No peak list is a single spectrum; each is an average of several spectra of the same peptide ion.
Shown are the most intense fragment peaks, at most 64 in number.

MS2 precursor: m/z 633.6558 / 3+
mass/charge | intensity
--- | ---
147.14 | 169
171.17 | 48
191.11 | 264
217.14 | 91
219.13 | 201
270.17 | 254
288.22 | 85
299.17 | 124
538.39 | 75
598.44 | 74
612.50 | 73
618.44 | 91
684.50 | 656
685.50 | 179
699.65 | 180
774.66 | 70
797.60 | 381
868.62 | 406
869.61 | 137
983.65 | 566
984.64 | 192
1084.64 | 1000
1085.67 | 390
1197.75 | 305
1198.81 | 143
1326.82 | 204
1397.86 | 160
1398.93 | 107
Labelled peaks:
y1 147.14
y5²⁺ 299.17
y6 684.50
y6+i 685.50
y13²⁺ or b14-H2O²⁺ 699.65
y15-H2O²⁺ 774.66
y7 797.60
y8 868.62
y8+i 869.61
y9 983.65
y9+i 984.64
y10 1084.64
y10+i 1085.67
y11 1197.75
y11+i 1198.81
y12 1326.82
y13 1397.86
y13+i 1398.93
Best candidate: DAM[Oxidation]APAEITDALSLHSIK
Conf.: almost certain
Mods: oxidation on M3
Molecular formula: C81H135N21O29S
Order not fixed by the main ion series: D1-P5, L14-I17

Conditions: The sample originates from Zea mays. Fragmentation = HCD. Fragment tolerance: 0.5 m/z.